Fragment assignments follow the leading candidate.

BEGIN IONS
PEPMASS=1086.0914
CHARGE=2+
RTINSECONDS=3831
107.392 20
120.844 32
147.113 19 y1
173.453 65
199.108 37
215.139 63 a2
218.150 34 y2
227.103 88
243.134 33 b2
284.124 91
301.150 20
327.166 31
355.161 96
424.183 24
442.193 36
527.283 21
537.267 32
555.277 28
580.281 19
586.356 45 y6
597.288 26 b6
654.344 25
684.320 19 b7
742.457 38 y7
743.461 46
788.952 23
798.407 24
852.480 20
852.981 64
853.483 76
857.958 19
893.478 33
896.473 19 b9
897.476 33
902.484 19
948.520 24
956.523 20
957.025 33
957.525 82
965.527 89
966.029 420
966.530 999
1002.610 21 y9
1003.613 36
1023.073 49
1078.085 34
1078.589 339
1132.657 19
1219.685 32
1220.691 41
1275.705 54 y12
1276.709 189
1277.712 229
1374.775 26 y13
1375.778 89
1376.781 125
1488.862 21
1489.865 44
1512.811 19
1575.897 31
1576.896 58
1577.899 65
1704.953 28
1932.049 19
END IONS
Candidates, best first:
* ELPEGASLVGSEFIRPSALAK, 90%
Chemical formula: C97H159N25O31; Theoretical neutral mass: 2170.1634 Da; Mass error: +2.2 ppm; Explained intensity: 9%; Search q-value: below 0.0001; Species: Sulfurospirillum multivorans

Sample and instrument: Species listed for the study: Sulfurospirillum multivorans and Sulfurospirillum cavolei NBRC 109482. Conditions of this sample: material: cells; extract: crude extract, short SDS gel cleanup. The digest was prepared with trypsin. MS instrument: Orbitrap Fusion | fragmentation: HCD.